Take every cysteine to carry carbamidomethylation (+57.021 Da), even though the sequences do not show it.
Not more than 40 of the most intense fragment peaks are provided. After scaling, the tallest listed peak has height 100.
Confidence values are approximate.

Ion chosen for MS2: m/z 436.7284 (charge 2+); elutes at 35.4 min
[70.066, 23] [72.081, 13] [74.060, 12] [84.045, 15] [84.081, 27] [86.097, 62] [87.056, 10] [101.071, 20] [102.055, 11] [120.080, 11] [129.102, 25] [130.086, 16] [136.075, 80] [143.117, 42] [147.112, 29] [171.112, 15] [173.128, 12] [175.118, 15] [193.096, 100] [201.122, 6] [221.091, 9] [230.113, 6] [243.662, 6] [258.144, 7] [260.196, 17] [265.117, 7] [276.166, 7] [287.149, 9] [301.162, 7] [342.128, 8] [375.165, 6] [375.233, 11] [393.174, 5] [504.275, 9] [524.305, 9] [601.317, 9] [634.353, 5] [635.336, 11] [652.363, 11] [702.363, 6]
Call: GYQTYIK
Probability: 98%
Modified residues: none | Protein: Translationally-controlled tumor protein homolog (TPT1, A0A671WRH3) | Position in protein: 85-91 | Taxon: Sparus aurata | Measured neutral mass: 871.442 Da | Order not shown by the fragments: G1-Y2, T4-Y5
Marked peaks:
immonium T	74.060
immonium Q-17	84.045
immonium K-17	84.081
immonium L/I	86.097
immonium Q	101.071
y1-18	129.102
y1-17	130.086
immonium Y	136.075
y1	147.112
a2	193.096
b2	221.091
internal QT	230.113
y2	260.196
internal TY	265.117
internal YQT-18	375.165
internal YQT	393.174
y4	524.305
y5-18	634.353
y5-17	635.336
y5	652.363

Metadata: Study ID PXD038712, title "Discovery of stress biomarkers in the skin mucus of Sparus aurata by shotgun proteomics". Organism of origin: Sparus aurata. The protein sample was treated with trypsin for digestion. Instrument of acquisition: Q Exactive.